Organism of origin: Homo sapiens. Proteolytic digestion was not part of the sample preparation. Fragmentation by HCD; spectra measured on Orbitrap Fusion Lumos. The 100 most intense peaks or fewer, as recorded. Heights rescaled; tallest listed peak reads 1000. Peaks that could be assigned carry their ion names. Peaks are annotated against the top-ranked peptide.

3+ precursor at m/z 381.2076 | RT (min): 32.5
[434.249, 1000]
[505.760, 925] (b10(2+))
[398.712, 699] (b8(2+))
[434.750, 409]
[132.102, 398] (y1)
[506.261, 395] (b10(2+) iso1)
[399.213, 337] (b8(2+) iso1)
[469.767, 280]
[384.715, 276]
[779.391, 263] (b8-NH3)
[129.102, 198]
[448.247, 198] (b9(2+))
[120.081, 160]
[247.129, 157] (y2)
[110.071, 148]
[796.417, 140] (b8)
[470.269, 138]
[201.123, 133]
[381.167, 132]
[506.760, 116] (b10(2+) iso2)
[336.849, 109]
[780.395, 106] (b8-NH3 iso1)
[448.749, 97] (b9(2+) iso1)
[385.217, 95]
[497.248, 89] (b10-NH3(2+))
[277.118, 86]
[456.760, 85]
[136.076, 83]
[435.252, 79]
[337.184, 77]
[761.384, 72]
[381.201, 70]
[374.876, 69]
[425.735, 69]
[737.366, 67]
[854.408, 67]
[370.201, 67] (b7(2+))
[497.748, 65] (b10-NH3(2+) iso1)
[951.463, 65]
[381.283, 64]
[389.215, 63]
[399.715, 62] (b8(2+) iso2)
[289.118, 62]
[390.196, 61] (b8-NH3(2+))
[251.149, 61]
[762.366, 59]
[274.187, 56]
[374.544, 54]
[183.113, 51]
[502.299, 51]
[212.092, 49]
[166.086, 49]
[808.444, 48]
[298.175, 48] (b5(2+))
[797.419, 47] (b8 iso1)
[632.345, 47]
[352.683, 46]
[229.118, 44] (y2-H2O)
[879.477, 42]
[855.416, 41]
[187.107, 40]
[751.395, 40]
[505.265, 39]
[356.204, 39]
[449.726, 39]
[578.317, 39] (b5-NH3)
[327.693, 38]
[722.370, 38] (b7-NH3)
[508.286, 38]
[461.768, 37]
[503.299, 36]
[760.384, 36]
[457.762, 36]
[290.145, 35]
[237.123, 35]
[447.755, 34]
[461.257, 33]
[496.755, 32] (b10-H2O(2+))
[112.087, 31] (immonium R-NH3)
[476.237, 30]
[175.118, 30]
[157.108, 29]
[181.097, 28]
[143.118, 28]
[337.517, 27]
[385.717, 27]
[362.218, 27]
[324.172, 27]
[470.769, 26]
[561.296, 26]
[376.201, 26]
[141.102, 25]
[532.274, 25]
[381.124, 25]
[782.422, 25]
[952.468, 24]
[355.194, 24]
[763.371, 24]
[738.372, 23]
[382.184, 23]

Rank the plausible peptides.
RPRANSGGVDL - 0.99
Probable co-eluting peptide: KLHEEIDRV/3 at m/z 380.21, with y2 274.187, y3 389.215, y4 502.299, b4 508.286, y6 760.384